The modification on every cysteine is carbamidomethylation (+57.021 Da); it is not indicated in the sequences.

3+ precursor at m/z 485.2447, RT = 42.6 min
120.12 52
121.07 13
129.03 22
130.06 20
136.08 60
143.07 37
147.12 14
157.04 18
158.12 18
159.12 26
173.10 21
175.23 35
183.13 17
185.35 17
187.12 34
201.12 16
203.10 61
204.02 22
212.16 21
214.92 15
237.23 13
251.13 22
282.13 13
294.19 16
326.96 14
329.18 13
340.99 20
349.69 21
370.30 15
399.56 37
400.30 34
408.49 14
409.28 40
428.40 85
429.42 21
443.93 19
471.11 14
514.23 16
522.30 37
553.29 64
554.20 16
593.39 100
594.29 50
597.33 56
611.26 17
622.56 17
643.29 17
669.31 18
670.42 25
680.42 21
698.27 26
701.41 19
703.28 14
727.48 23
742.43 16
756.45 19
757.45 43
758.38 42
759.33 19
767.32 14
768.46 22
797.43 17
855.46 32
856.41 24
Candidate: RNEPNSYAISFR, 99%
Chemical formula: C63H96N20O20
Theoretical neutral mass: 1452.7110 Da
Precursor mass error: +0.9 ppm
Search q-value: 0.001
Protein: 1-phosphatidylinositol 4,5-bisphosphate phosphodiesterase gamma-1 (PLCG1, P19174)
Protein positions: 696-707
Measured neutral mass: 1452.712 Da
Order not shown by the fragments: R1-E3, P4-N5, S10-F11
Ions assigned: 120.12: imm F, 136.08: imm Y, 158.12: y(1)-NH3, 175.23: y(1), 349.69: b(6)++, 400.30: b(3), 409.28: y(3), 522.30: y(4), 593.39: y(5), 594.29: y(5) 13C, 611.26: b(5), 698.27: b(6), 756.45: y(6)

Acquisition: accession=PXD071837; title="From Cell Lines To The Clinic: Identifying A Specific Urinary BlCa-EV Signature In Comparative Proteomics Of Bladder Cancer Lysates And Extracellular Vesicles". The sample derives from Homo sapiens. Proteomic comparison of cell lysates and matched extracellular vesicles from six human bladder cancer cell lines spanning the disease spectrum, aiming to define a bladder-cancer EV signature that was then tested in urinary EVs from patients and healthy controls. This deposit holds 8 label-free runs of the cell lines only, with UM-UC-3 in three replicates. enzyme=trypsin. Fragmentation by HCD; spectra measured on Orbitrap Eclipse. MS2 resolution: low (0.5 m/z tolerance).